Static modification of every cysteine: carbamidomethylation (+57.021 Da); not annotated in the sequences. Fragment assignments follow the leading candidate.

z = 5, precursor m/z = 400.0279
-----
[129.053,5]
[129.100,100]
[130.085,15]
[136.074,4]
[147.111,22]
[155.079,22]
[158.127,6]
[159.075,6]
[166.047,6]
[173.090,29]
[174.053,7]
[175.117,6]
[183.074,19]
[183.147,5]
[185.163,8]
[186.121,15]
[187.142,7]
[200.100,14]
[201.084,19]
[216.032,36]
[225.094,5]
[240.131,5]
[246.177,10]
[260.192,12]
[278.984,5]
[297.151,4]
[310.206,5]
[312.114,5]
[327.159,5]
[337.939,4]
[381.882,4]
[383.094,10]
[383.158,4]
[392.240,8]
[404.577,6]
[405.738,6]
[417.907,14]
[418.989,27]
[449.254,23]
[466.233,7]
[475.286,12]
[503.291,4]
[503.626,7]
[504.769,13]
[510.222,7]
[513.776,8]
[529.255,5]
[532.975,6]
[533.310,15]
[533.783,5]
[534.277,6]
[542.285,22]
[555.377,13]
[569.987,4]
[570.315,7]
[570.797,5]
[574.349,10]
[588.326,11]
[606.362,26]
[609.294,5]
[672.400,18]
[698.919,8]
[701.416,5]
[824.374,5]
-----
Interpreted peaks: y1-H2O+ = 129.100; y1-NH3+ = 130.085; y1+ = 147.111; b2-NH3+ = 183.074; b2+ = 200.100; y2+ = 246.177; y11+++ = 404.577; y15+++ = 532.975; y5+ = 555.377; y11++ = 606.362; y13++ = 698.919
Top candidate: AQAEAEGKPSESKKPIVVK (prob. 90%)
Precursor mass error: +1.5 ppm
Explained intensity: 32%
Bond coverage: 7 of 18
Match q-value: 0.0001
Neutral mass: 1995.103 Da

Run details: The sample material stems from Arabidopsis thaliana. Protease: trypsin. Instrument: Orbitrap Exploris 480, HCD.